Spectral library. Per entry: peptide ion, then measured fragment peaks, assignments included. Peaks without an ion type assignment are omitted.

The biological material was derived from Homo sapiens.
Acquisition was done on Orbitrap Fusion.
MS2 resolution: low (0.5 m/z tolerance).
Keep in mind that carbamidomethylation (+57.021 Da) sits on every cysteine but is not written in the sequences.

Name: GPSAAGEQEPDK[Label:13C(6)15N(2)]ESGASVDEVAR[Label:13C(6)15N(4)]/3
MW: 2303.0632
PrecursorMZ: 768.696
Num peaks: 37
185.08 18 y1
224.10 29 b3-H2O
238.13 12 y2-H2O
242.06 31 b3
285.09 12 a4
295.10 22 b4-H2O
313.08 12 b4
355.13 11 y3
366.12 22 b5-H2O
484.20 31 y4
599.25 24 y5
633.39 16 y12^2
698.35 15 y6
730.32 11 y14-H2O^2
739.41 65 y14^2
760.43 13 b16^2
785.35 43 y7
786.32 17 y7+i
795.02 22 b17-H2O^2 or y15-H2O^2
856.40 18 y8
867.98 12 y16^2
913.46 42 y9
914.44 20 y9+i
932.40 17 y17^2
961.05 100 y18^2
987.61 11 y19-H2O^2
996.61 87 y19^2
1000.46 63 y10
1001.42 34 y10+i
1032.12 54 y20^2
1066.65 16 y21-H2O^2
1075.64 84 y21^2
1129.49 38 y11
1130.45 23 y11+i
1265.52 22 y12
1477.62 63 y14
1478.64 41 y14+i
Posterior probability: 0.99